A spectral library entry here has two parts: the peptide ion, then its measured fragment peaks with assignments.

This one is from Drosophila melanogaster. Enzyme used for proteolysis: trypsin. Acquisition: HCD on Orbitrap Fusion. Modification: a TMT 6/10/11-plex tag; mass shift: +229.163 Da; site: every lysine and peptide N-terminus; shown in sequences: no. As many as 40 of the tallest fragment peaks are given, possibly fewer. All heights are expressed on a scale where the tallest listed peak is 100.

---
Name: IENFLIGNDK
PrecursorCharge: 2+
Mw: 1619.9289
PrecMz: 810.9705
mass_to_charge: [120.0806, 136.0754, 147.0762, 168.0652, 175.1185, 188.1593, 196.0601, 230.1696, 248.1800, 260.1597, 315.2584, 343.2532, 371.6807, 376.2745, 445.1982, 472.2955, 491.3018, 586.3384, 586.4107, 662.3655, 705.4113, 733.4064, 742.3552, 775.4494, 802.4564, 818.4946, 846.4907, 865.4960, 871.3965, 888.5336, 898.5557, 935.3961, 959.5737, 1035.6010, 1048.4789, 1149.6450, 1245.6635, 1278.6854, 1463.8054, 1465.8123]
int: [12, 5, 10, 6, 7, 6, 7, 100, 9, 6, 16, 22, 10, 56, 20, 19, 6, 21, 10, 31, 17, 27, 11, 17, 6, 5, 28, 7, 5, 10, 7, 21, 15, 6, 13, 5, 7, 6, 9, 8]
assignment: ["imm F", null, null, null, null, null, null, "intact tag", null, null, "a1", "b1", null, "y1", null, "b2", "y2", "b3", null, "y4", "a4", "b4", null, "y5", "prec-NH3²⁺", "a5", "b5", null, null, "y6", null, null, "b6", "y7", null, "y8", "b9", "y9", null, null]
Certainty: 0.99

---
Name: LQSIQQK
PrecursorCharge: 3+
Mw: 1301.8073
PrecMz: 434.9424
mass_to_charge: [153.0657, 173.1283, 176.1594, 181.0606, 222.1623, 230.1698, 236.1597, 240.0975, 243.6650, 244.1571, 256.6729, 262.1570, 270.6703, 299.1810, 299.6731, 307.6942, 313.2148, 315.2588, 343.2536, 360.2801, 376.2750, 443.3173, 471.3120, 486.3229, 487.3070, 504.3336, 514.3542, 528.3336, 530.3493, 540.3336, 558.3439, 597.3553, 598.3383, 614.3827, 615.3653, 625.4225, 632.3922, 643.4333, 653.4176, 671.4282]
int: [2, 5, 2, 3, 3, 42, 3, 3, 3, 3, 2, 2, 8, 3, 4, 11, 3, 15, 47, 15, 56, 9, 83, 5, 26, 43, 3, 4, 38, 44, 100, 3, 4, 5, 33, 3, 23, 12, 4, 10]
assignment: [null, null, null, null, null, "intact tag", null, null, null, "y2-NH3²⁺", null, null, null, null, null, null, null, "a1", "b1", null, "y1", "a2", "b2", "y2-H2O", "y2-NH3", "y2", null, null, "a3", "b3-H2O", "b3", null, null, "y3-H2O", "y3-NH3", null, "y3", "a4", "b4-H2O", "b4"]
Certainty: 0.99